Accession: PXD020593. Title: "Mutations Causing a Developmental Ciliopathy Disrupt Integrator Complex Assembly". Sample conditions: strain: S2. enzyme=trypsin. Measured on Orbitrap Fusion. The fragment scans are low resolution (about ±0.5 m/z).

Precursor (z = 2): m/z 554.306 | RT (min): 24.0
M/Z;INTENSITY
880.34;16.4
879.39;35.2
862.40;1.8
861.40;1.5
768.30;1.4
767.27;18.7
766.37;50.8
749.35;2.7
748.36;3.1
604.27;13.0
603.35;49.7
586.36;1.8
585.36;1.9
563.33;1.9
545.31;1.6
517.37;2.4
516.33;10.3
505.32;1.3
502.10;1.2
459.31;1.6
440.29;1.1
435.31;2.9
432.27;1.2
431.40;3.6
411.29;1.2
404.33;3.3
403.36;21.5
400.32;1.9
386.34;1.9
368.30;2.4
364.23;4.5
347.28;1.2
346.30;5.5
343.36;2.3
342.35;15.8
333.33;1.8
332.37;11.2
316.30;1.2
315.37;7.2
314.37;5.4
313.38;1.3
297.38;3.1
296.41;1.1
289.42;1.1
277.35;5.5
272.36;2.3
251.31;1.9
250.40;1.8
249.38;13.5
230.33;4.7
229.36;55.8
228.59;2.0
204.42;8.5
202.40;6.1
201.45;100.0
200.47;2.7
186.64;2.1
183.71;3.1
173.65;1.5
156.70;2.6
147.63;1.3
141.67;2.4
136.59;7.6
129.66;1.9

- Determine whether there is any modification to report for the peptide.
  No, there is none to report.

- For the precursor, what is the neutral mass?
  1106.597 Da, where the mass equals 2 times (m/z − 1.00728).

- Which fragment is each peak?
  201.45 a2 | 204.42 y2 | 229.36 b2 | 315.37 y3-NH3 | 332.37 y3 | 342.35 b3 | 403.36 y4 | 404.33 y4 iso1 | 516.33 y5 | 517.37 y5 iso1 | 603.35 y6 | 604.27 y6 iso1 | 766.37 y7 | 767.27 y7 iso1 | 879.39 y8 | 880.34 y8 iso1

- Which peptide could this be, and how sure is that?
  #1 DILYSIAQGK	99%

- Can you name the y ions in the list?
  y2, y3, y4, y5, y6, y7 and y8.

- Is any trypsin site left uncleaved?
  No site was missed.

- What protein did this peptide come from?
  Integrator complex subunit 3 (IntS3, Q7PLS8, Drosophila melanogaster), residues 790 to 799.